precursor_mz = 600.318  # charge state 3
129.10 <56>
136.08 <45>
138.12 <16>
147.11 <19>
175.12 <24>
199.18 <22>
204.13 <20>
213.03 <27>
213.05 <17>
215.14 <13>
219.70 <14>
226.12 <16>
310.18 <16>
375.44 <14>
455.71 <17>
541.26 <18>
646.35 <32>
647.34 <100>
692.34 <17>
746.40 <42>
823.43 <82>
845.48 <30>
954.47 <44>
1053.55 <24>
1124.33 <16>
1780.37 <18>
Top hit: KGFEFTLMVVGESGLGK
Probability correct: 90%
Lower-ranked matches: none
PTMs: none; Matched intensity: 59%; Bonds covered: 6 of 16; Precursor neutral mass: 1797.932 Da
Labelled peaks: y1-H2O = 129.10, y1 = 147.11, y2 = 204.13, TL internal = 215.14, y7 = 647.34, b6-H2O = 692.34, y8 = 746.40, b7 = 823.43, y9 = 845.48, b8 = 954.47, b9 = 1053.55

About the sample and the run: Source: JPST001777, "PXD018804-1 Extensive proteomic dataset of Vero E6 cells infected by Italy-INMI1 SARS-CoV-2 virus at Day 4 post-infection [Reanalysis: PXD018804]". Infected Vero E6 cell proteins digested and analysed by shotgun LC-MS/MS on a Q Exactive HF; data reprocessed with MaxQuant. Recorded for this sample: organism: Chlorocebus sabaeus and SARS-CoV-2; strain: Vero E6 cells; virus isolate Italy-INMI1; material: cells; treatment: SARS-CoV-2 infection; dose: multiplicity of infection 0.01; time: 4 days post-infection. Digestion was done with trypsin. Spectrometer: Q Exactive HF.